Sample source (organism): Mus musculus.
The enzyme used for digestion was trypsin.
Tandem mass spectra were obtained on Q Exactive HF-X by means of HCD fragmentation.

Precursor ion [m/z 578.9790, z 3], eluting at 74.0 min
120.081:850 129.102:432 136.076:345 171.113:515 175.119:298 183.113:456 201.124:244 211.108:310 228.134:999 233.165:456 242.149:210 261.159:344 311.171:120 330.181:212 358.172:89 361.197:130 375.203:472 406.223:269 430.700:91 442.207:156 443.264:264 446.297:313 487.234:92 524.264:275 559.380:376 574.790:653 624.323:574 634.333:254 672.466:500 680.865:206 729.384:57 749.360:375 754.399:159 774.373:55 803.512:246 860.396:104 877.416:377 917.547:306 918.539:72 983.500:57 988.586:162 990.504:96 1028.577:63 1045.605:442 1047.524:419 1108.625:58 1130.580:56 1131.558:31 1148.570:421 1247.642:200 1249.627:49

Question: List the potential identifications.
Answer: LNFIVTGLQDIDKCR - very strong

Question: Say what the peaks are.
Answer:
  120.081 imm(F)
  175.119 y1
  183.113 internal-VT-H2O
  201.124 internal-VT
  211.108 b2-NH3
  228.134 b2
  233.165 internal-FI-CO
  261.159 internal-FI
  358.172 b3-NH3
  375.203 b3
  406.223 y3
  430.700 y7-NH3²⁺
  524.264 y9²⁺
  574.790 y10²⁺
  624.323 y11²⁺
  634.333 y5
  680.865 y12²⁺
  749.360 y6
  754.399 y13²⁺
  860.396 y7-NH3
  877.416 y7
  990.504 y8
  1047.524 y9
  1148.570 y10
  1247.642 y11
Probable second peptide in the scan: LGANMLISVLK (2+, m/z 579.85): b2 171.113, b3 242.149, y4 446.297, b5 487.234, y5 559.380, y6 672.466, y8 917.547, y9 988.586, y10 1045.605